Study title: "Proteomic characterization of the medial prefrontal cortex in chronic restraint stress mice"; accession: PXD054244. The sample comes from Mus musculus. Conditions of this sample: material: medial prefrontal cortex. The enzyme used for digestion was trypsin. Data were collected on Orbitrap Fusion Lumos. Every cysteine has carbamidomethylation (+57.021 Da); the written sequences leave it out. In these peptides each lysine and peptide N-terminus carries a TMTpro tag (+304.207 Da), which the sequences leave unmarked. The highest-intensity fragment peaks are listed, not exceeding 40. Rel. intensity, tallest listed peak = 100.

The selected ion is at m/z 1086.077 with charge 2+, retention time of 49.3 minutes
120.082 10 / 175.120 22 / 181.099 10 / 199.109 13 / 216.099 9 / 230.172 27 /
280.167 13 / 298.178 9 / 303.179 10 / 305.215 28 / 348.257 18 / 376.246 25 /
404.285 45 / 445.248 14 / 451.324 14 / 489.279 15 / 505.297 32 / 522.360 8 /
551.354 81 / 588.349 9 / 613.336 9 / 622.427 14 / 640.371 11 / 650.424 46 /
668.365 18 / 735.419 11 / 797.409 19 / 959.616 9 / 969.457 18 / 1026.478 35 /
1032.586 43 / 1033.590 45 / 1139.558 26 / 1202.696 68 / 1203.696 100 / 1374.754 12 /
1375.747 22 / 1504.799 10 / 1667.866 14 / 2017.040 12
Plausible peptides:
  AEYEGDGIPTVFVSVAGR (0.99)
Modifications: only the fixed ones
Calculated monoisotopic mass: 2170.1231 Da
Intensity explained: 64%
Source protein: Bifunctional phosphoribosylaminoimidazole carboxylase/phosphoribosylaminoimidazole succinocarboxamide synthetase (Paics, Q9DCL9)
Residues: 314-331
Fragment annotation: Imm-F = 120.082; y1 = 175.120; internal PT-H2O = 181.099; internal PT = 199.109; internal PTV-H2O = 280.167; internal PTV = 298.178; y3 = 303.179; intact tag = 305.215; a1 = 348.257; internal PTVF = 445.248; y5 = 489.279; b2 = 505.297; y6 = 588.349; a3 = 640.371; b3 = 668.365; y7 = 735.419; b4 = 797.409; b6 = 969.457; b7 = 1026.478; y10 = 1032.586; y10 isotope = 1033.590; b8 = 1139.558; y12 = 1202.696; y12 isotope = 1203.696; y14 = 1374.754